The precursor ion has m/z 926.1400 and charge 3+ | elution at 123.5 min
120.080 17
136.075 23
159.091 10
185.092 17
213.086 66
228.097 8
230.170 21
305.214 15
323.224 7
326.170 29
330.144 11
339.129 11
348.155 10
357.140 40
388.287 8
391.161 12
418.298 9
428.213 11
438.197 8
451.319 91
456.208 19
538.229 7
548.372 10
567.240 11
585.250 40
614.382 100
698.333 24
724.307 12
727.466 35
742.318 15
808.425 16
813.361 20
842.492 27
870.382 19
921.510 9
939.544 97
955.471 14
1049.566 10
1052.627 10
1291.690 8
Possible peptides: {"SGTYFWPGSDVEIDGILPDIYK[+304.2071]": "highly likely"}
Chemical formula: C124[13C]7H191N25[15N]2O39
Theoretical neutral mass: 2775.3968 Da
Precursor mass error: +0.5 ppm
Intensity explained: 74%
Bond coverage: 7 of 21
Protein match: Ectonucleotide pyrophosphatase/phosphodiesterase family member 1 (Enpp1, P06802)
Residues: 299-320
Taxon: Mus musculus
Order taken from the database: S1-W6, P7-I16
Identified fragments: 120.080 is imm F, 136.075 is imm Y, 159.091 is imm W, 185.092 is PD-CO internal, 213.086 is PD internal, 228.097 is b3-H2O, 305.214 is cleaved tag, 326.170 is LPD internal, 357.140 is PGSD internal, 391.161 is b4-H2O, 451.319 is y1, 456.208 is PGSDV internal, 538.229 is b5-H2O, 585.250 is PGSDVE internal, 614.382 is y2, 724.307 is b6-H2O, 727.466 is y3, 742.318 is b6, 842.492 is y4, 939.544 is y5, 1052.627 is y6

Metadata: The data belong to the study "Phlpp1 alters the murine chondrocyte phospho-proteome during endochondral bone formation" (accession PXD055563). The sample analysed here came from Mus musculus. The study asks whether the phosphatases Phlpp1 and Phlpp2 regulate endochondral ossification and how their loss changes chondrocyte signaling. Chondrocytes from wild type, Phlpp1-/-, Phlpp2-/- and Phlpp1/2 double knockout mice were profiled by TMTpro-multiplexed total and phospho-proteomics, alongside transcriptomics. The sample: material: chondrocytes; extract: total protein (unenriched); fraction: 01. Cleavage enzyme: trypsin. Which instrument? Orbitrap Fusion Lumos.